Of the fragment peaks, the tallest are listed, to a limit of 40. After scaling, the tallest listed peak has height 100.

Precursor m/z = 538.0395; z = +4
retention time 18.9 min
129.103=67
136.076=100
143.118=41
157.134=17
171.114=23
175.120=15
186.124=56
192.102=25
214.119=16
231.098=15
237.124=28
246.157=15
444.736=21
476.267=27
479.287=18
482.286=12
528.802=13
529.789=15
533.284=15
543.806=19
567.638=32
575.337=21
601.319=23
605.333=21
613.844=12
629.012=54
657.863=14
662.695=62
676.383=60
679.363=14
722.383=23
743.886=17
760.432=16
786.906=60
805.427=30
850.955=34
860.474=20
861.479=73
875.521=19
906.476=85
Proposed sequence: YTALKEELDEKRANLEAR
Probability correct: 99%
Other candidates: none close
Modified residues: none | Elemental formula: C92H153N27O32 | Calculated monoisotopic mass: 2148.1175 Da | Precursor error: +5.3 ppm | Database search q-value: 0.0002 | Protein: Uncharacterized protein (DVU_1455, Q72C29) | Position in protein: 135-152 | Protein's organism: Nitratidesulfovibrio vulgaris | Neutral mass: 2148.129 Da | Order not shown by the fragments: K11-E16
Marked peaks:
| m/z | ion |
|---|---|
| 136.076 | Y immonium |
| 175.120 | y1 |
| 237.124 | a2 |
| 246.157 | y2 |
| 479.287 | y8(2+) |
| 543.806 | y9(2+) |
| 567.638 | y14(3+) |
| 601.319 | y10(2+) |
| 605.333 | y15(3+) |
| 629.012 | y16(3+) |
| 657.863 | y11(2+) |
| 662.695 | y17(3+) |
| 722.383 | y12(2+) |
| 786.906 | y13(2+) |
| 850.955 | y14(2+) |
Likely interfering peptide: AVTETVVAMR, charge 2, m/z 538.80; its peaks: b2 171.114, y4 476.267, y5 575.337, y6 676.383, y7 805.427, y8 906.476

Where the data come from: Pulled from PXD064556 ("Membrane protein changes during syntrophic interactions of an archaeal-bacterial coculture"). The study's record names Nitratidesulfovibrio vulgaris str. Hildenborough and Methanococcus maripaludis S2. Sample conditions: material: whole cells; medium: CCMA medium, anaerobic, 37 °C; time: stationary phase. Cleaved with trypsin. The mass spectrometer used was Orbitrap Exploris 480, with HCD as the fragmentation method.